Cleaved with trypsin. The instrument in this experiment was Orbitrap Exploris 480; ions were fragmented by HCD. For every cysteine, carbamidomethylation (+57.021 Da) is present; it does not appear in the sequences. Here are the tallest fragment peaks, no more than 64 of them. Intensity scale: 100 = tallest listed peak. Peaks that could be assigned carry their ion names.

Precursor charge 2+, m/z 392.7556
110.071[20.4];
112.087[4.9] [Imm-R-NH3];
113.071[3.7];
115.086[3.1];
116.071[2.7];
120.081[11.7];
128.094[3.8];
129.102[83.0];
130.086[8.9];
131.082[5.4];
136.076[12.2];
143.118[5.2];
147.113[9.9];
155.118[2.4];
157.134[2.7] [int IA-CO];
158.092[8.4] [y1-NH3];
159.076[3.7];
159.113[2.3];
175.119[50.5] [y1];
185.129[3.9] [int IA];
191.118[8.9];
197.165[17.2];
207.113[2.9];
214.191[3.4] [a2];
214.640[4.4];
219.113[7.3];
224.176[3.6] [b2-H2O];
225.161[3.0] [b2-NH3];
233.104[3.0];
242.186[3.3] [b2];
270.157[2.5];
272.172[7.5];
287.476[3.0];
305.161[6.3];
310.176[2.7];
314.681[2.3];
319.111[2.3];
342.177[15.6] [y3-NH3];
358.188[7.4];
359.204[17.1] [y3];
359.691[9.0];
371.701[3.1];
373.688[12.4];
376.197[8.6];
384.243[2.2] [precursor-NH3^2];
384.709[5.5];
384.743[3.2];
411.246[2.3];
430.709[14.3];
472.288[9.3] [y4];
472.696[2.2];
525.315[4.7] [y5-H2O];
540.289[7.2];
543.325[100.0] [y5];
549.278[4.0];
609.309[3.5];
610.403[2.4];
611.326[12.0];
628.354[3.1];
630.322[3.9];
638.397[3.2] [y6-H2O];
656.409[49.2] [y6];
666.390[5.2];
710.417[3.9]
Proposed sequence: KIALPSR (very strong)
Mods: none | Cleavages seen: 5 of 6 | Measured neutral mass: 783.497 Da | Order not fixed by the main ion series: P5-S6